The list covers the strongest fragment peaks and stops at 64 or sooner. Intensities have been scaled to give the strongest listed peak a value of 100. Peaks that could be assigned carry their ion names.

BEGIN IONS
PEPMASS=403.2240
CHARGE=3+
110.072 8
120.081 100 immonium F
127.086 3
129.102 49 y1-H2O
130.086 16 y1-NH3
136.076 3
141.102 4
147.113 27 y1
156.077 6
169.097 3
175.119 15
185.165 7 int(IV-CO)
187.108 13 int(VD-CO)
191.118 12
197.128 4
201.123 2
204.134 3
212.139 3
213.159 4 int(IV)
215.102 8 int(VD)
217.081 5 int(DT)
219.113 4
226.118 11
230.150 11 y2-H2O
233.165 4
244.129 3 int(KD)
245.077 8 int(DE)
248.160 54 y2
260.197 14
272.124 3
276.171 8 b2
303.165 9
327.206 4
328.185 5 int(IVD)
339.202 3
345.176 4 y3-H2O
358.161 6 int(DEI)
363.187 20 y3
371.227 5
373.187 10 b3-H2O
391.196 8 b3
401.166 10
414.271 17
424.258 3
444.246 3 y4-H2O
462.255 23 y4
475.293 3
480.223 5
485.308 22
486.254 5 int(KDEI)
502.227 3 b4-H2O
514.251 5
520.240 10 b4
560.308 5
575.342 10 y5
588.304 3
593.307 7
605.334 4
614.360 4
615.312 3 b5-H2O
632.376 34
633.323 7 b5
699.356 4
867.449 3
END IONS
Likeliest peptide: FKDEIIVDTK (very strong, 99%)
Modified residues: none | Molecular formula: C55H90N12O18 | Monoisotopic mass: 1206.6496 Da | Precursor error: +0.5 ppm | Bond coverage: 8 of 9 | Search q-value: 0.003 | Neutral mass: 1206.650 Da

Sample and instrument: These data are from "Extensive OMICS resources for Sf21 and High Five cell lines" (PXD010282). Species in the dataset: Spodoptera frugiperda and Trichoplusia ni. The protease here was trypsin. Multiply charged fragments may be listed at their singly charged m/z, since the data were charge-deconvoluted.